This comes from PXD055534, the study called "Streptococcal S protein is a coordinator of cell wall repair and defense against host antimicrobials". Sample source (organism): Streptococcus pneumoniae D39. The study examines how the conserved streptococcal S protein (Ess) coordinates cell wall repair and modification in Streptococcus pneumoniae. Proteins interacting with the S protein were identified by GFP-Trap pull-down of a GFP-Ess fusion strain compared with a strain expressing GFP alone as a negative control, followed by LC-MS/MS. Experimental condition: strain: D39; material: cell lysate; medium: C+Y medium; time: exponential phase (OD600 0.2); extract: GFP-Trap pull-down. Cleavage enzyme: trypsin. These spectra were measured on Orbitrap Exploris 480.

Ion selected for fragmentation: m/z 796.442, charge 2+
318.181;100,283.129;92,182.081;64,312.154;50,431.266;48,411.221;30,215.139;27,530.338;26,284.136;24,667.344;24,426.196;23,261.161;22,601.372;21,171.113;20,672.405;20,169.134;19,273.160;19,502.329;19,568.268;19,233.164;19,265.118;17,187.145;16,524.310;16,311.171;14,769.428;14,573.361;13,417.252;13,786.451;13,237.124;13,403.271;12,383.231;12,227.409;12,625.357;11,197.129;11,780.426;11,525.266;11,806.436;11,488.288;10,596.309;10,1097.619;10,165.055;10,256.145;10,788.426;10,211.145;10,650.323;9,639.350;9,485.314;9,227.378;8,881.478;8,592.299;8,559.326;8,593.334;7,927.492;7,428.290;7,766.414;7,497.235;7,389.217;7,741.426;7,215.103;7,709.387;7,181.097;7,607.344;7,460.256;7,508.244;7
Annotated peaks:
- int(PV-CO), 169.13
- b2, 171.11
- y1, 182.08
- int(LT-CO), 187.15
- int(PV), 197.13
- int(VD), 215.10
- int(LT), 215.14
- int(IF-CO), 233.16
- int(IF), 261.16
- y2-H2O, 265.12
- y2, 283.13
- int(NPV), 311.17
- int(PVD), 312.15
- b3, 318.18
- a4, 403.27
- int(NPVD), 426.20
- b4, 431.27
- int(PVDVL), 524.31
- b5, 530.34
- y5-H2O, 592.30
- b6, 601.37
- int(PVDVLT), 625.36
- b7, 672.41
- b8-NH3, 769.43
- b8, 786.45
- y7-H2O, 788.43
- y7, 806.44
Rank 1: GIFLVAANPVDVLTY
Confidence: 0.99
Modified residues: none
Molecular formula: C76H118N16O21
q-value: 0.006
Organism: Streptococcus pneumoniae
Observed mass: 1590.869 Da
Cleavage: one end was not made by the enzyme
Stretches of unproven order: G1-I2, P9-L13